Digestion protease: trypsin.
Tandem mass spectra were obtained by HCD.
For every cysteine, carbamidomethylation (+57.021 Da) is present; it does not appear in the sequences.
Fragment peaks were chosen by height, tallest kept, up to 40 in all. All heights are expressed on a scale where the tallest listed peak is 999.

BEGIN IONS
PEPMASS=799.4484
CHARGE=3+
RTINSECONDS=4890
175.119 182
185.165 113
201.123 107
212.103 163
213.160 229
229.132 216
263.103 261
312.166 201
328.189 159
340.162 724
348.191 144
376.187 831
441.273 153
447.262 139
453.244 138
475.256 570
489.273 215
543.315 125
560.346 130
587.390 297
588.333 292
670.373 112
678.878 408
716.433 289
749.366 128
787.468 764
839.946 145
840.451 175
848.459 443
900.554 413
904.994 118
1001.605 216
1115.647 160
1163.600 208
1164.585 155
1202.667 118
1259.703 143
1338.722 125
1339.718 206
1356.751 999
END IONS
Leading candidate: FDIVILPGGQPGSNTLAESLLVR (0.99)
Theoretical neutral mass: 2395.3111 Da | Share of listed intensity explained: 82% | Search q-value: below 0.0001 | Measured neutral mass: 2395.323 Da | Order taken from the database: F1-D2, P7-Q10, S19-V22
Fragment annotation:
175.12: y1+
185.17: int(IV-CO)
201.12: int(SL)
212.10: int(PGG)
213.16: int(IV)
263.10: b2+
328.19: int(DIV)
340.16: int(PGGQ)
348.19: a3+
376.19: b3+
441.27: int(DIVI)
447.26: a4+
475.26: b4+
587.39: y5+
670.37: y13-NH3++
678.88: y13++
716.43: y6+
787.47: y7+
839.95: y17-NH3++
840.45: y17-NH3++ isotope
848.46: y17++
900.55: y8+
904.99: y18++
1001.61: y9+
1115.65: y10+
1202.67: y11+
1259.70: y12+
1339.72: y13-NH3+
1356.75: y13+